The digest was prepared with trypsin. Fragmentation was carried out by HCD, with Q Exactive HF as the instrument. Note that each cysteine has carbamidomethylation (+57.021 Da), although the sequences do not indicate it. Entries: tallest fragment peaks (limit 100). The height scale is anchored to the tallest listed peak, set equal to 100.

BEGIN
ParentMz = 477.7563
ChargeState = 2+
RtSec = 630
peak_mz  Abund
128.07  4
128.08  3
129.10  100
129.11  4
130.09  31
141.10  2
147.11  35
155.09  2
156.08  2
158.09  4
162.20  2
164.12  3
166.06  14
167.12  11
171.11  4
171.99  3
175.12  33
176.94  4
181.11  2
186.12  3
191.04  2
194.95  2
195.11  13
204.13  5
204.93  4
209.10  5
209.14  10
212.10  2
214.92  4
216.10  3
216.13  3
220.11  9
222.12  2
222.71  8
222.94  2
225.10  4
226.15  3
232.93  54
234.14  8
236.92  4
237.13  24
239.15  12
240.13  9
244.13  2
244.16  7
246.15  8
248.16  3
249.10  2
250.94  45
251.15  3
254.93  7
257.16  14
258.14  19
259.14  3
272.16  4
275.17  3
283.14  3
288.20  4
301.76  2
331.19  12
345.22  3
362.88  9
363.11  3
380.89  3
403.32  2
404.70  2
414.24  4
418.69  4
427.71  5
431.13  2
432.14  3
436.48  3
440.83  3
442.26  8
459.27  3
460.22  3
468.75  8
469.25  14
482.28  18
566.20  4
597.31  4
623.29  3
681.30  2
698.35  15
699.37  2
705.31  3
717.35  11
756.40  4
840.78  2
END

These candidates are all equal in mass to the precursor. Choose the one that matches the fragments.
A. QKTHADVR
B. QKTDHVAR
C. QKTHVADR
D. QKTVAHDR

Chosen: B (QKTDHVAR). How many b and y ions match? 4 for A, 7 for B, 4 for C and 4 for D.

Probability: 0.99
Fragment matches:
129.11,imm R
158.09,y1-NH3
175.12,y1
239.15,b2-H2O
240.13,b2-NH3
246.15,y2
257.16,b2
345.22,y3
468.75,precursor-H2O++
469.25,precursor-NH3++
482.28,y4
597.31,y5
698.35,y6